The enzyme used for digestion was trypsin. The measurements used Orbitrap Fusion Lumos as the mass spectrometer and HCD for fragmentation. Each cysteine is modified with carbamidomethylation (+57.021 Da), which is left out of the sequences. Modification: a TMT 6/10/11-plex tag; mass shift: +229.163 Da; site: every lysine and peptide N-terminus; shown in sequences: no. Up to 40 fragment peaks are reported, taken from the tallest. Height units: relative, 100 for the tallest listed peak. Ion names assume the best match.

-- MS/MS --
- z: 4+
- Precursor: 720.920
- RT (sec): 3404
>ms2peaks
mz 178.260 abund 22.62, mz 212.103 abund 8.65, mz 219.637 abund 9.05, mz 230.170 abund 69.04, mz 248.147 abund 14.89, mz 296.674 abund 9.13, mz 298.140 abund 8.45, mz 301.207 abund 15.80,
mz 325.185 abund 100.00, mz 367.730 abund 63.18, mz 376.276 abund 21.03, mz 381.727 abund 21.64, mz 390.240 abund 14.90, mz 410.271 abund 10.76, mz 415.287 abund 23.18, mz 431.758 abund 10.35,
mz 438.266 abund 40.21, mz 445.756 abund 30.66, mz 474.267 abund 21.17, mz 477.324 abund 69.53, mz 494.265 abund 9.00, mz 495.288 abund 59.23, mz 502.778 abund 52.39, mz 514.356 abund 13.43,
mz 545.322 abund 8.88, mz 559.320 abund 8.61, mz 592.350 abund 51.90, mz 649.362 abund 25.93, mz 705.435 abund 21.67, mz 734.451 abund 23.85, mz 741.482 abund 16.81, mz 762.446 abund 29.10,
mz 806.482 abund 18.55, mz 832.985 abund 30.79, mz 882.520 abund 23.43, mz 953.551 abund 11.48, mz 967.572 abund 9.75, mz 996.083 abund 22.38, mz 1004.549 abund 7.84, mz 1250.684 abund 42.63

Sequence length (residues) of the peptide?
The peptide has 22 residues.

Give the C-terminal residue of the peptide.
K, lysine.

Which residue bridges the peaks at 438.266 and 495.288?
The gap amounts to 57.022; the matching residue is glycine (G) at residue mass 57.021.

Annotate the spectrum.
376.28 (y1 +K), 477.32 (y2 +T), 705.44 (y4 +ID), 806.48 (y5 +T), 953.55 (y6 +F), 1250.68 (y9 +PAE), 832.99 (y11++ +GK), 882.52 (y12++ +V), 967.57 (y14++ +GL), 996.08 (y15++ +G), 301.21 (b1 +A), 438.27 (b2 +H), 219.64 (b2++), 495.29 (b3 +G), 248.15 (b3++), 296.67 (b4++ +P), 649.36 (b5 +G), 325.19 (b5++), 762.45 (b6 +L), 381.73 (b6++), 445.76 (b7++ +Q), 474.27 (b8++ +G), 1004.55 (b9 +G), 502.78 (b9++), 559.32 (b10++ +L), 494.27 (b9-NH3++), 410.27 (a2), 734.45 (a6), 212.10 (GPG internal), 298.14 (PAE internal), 415.29 (GK internal), 514.36 (VGK internal), 230.17 (intact tag)

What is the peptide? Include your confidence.
1. AHGPGLQGGLVGKPAEFTIDTK - near certain

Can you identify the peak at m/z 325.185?
The annotation at m/z 325.185 is b5++, which stands for the first 5 residues (AHGPG), charge 2+.

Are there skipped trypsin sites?
No site was missed.

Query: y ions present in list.
y1, y2, y4, y5, y6, y9, y11, y12, y14 and y15.